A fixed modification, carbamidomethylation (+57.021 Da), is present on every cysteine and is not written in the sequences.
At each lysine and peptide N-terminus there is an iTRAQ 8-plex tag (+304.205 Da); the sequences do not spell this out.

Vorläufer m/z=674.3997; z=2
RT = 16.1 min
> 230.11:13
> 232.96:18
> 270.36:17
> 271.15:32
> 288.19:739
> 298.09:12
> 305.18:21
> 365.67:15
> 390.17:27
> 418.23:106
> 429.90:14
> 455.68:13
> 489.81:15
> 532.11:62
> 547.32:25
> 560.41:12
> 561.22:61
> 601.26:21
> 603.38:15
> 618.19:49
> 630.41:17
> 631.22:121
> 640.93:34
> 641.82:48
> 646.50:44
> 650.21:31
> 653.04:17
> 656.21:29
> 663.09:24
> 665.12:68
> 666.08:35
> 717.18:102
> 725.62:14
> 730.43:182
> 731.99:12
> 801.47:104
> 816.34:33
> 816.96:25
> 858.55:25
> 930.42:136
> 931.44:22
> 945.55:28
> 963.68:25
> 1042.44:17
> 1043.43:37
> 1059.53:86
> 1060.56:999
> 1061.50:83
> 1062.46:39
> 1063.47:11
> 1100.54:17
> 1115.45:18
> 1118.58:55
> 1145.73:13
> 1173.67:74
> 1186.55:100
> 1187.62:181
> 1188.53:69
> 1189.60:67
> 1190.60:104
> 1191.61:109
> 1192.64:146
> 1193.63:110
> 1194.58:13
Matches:
- LNVVAGSDLR [0.99]
Formula: C51[13C]7H102N17[15N]O18
Calculated monoisotopic mass: 1346.7825 Da
Backbone bonds with an ion: 9 of 9
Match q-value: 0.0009
Protein's organism: Saccharomyces cerevisiae
Observed mass: 1346.785 Da
Residues the ladder does not order: none
Assignments: 271.15 = y2-NH3+, 288.19 = y2+, 390.17 = a1+, 418.23 = b1+, 532.11 = b2+, 547.32 = y5+, 601.26 = y6-NH3+, 618.19 = y6+, 631.22 = b3+, 717.18 = y7+, 730.43 = b4+, 801.47 = b5+, 816.34 = y8+, 858.55 = b6+, 930.42 = y9+, 931.44 = y9+ iso1, 945.55 = b7+, 1043.43 = b8-NH3+, 1060.56 = b8+, 1061.50 = b8+ iso1, 1173.67 = b9+

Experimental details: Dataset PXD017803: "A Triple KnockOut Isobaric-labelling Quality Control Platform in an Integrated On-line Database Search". The sample originates from Saccharomyces cerevisiae. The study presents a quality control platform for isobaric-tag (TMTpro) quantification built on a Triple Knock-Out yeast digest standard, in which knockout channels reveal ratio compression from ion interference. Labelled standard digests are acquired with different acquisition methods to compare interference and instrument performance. Yeast digests labelled with TMTpro following the SL-TMT protocol; analysed on Orbitrap Fusion/Fusion Lumos by real-time search SPS-MS3 or high-resolution MS2. Protease: trypsin. These are CID spectra. MS2 resolution: low (0.5 m/z tolerance).